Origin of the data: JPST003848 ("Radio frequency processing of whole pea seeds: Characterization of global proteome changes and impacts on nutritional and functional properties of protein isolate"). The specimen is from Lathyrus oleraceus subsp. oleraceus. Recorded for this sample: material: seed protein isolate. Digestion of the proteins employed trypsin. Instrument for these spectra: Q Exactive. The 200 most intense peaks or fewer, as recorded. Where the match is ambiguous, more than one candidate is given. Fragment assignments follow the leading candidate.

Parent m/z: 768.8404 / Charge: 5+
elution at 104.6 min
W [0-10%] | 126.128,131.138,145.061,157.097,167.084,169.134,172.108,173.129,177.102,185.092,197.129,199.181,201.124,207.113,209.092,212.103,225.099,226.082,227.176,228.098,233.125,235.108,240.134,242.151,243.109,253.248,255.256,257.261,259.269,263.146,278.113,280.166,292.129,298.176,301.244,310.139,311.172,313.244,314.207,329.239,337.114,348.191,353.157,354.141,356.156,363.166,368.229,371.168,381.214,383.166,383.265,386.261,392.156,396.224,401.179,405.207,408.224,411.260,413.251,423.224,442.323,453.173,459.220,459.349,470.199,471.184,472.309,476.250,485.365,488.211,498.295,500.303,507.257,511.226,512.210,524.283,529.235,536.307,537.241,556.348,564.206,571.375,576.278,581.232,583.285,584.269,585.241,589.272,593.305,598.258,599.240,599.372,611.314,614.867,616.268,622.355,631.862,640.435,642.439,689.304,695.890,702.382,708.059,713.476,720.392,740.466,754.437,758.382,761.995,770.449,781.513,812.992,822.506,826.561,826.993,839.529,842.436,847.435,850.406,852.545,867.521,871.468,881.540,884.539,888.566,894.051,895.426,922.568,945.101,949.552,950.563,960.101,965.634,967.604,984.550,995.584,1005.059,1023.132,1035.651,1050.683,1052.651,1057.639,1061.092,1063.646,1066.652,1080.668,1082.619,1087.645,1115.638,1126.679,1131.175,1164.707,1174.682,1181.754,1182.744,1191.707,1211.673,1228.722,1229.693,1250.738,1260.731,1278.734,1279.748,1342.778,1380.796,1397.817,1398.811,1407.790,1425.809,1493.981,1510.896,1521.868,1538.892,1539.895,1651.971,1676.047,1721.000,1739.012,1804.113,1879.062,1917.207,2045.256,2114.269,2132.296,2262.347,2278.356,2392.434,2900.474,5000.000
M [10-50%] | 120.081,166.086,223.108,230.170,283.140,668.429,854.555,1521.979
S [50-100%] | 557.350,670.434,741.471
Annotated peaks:
120.081 imm(F)
126.128 tag reporter
131.138 tag reporter
145.061 int. SG
157.097 int. PS-CO
166.086 y1
169.134 int. PV-CO
173.129 int. LS-CO
185.092 int. PS
197.129 int. PV
199.181 int. LL-CO
201.124 int. LS
207.113 int. SF-CO
223.108 y2
227.176 int. LL
230.170 tag ion
235.108 int. SF
242.151 int. QL
243.109 int. QN
280.166 int. PSL-H2O
283.140 int. PGQ
292.129 y3-H2O
298.176 int. PSL
301.244 a1
310.139 y3
311.172 int. PVN
314.207 int. LLS
329.239 b1
348.191 int. SFL
363.166 int. QSF
371.168 int. QNQ
396.224 int. PGQL
401.179 int. GTQN
411.260 int. PSLL
423.224 y4
442.323 b2
472.309 int. NK[+229.1629]
476.250 int. LQSF
498.295 int. PSLLS
524.283 int. PGQLQ
536.307 y5
557.350 b3
571.375 int. VNK[+229.1629]
611.314 int. PGQLQS
642.439 a4
668.429 int. PVNK[+229.1629]
670.434 b4
702.382 y7-H2O
713.476 a5
720.392 y7
741.471 b5
822.506 int. PVNK[+229.1629]PG
826.561 a6
854.555 b6
894.051 b13-NH3++
1023.132 b15++
1050.683 b8
1057.639 b16-H2O++
1066.652 b16++
1131.175 b17-H2O++
1493.981 a10
1521.979 b10
1676.047 b12
1804.113 b13
1917.207 b14
2045.256 b15
2114.269 b16-H2O
2132.296 b16
2392.434 b18
Sequences that fit:
#1 [+229.1629]-VLDLAIPVNK[+229.1629]PGQLQSFLLSGTQNQPSLLSGF, probability 99%
Modifications: a TMT 6/10/11-plex tag on the N-terminus and a TMT 6/10/11-plex tag on K10 | Elemental formula: C170[13C]8H289N41[15N]2O50 | Calculated monoisotopic mass: 3839.1603 Da | Bonds covered: 20 of 31 | Order not shown by the fragments: P7-V8, N9-K10, P11-G12, F17-L18, L19-Q25, P26-S27